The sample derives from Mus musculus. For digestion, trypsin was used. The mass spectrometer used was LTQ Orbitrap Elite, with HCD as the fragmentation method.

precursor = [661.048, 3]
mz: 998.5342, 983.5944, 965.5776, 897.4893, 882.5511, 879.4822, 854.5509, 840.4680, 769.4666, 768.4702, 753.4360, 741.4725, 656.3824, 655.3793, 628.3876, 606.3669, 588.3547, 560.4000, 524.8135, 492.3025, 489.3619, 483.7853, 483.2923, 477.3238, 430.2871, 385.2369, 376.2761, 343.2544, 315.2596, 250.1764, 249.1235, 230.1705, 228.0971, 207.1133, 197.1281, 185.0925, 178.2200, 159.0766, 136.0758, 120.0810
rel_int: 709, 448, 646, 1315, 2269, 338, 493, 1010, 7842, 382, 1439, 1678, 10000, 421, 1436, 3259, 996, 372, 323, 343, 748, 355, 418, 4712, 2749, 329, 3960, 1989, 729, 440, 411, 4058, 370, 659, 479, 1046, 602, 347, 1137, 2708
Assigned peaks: 656.38: b4, 769.47: b5, 477.32: y2, 230.17: cleaved tag, 376.28: y1, 606.37: y3, 430.29: b2, 120.08: immonium F, 882.55: b6, 343.25: b1, 741.47: a5, 753.44: y4, 628.39: a4, 897.49: y6, 185.09: SP internal, 840.47: y5, 588.35: y3-H2O, 315.26: a1, 998.53: y7, 854.55: a6, 983.59: b7, 159.08: TG internal, 879.48: y6-H2O
Candidate: [+229.1629]-LSPELLTTGSFETK[+229.1629]
P(correct): 99%
Could also be: none
PTMs: a TMT 6/10/11-plex tag on the N-terminus and a TMT 6/10/11-plex tag on K14 | Matched intensity: 87% | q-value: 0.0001 | Species: Mus musculus | Observed mass: 1980.122 Da